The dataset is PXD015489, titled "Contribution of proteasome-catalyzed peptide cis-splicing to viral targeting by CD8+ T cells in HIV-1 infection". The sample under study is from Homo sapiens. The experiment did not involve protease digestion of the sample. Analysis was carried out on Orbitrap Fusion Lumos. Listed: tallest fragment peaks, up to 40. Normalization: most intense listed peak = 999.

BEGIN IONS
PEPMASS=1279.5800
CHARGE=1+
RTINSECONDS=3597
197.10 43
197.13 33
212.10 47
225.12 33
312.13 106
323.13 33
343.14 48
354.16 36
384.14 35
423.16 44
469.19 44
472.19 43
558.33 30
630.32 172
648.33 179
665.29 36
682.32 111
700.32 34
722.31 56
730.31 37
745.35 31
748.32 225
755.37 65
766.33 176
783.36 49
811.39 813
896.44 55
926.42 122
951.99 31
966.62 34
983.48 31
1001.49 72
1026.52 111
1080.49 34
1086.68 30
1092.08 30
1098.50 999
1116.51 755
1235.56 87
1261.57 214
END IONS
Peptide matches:
1) (-17.03)-QLEDGRTLSDY (firm, 99%)
Modified residues: cyclisation to pyroglutamate on the N-terminus
Formula: C54H82N14O22
Theoretical neutral mass: 1278.5728 Da
Share of listed intensity explained: 56%
Cleavages seen: 8 of 10
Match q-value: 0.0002
Neutral mass: 1278.573 Da
Order not fixed by the main ion series: Q1-L2, G5-R6
Assigned peaks:
- 197.13: a2
- 225.12: b2
- 354.16: b3
- 384.14: y3
- 469.19: b4
- 665.29: b6-NH3
- 682.32: b6
- 755.37: a7
- 766.33: b7-NH3
- 783.36: b7
- 811.39: y7
- 896.44: b8
- 926.42: y8
- 983.48: b9
- 1080.49: b10-H2O
- 1098.50: b10
- 1261.57: prec-H2O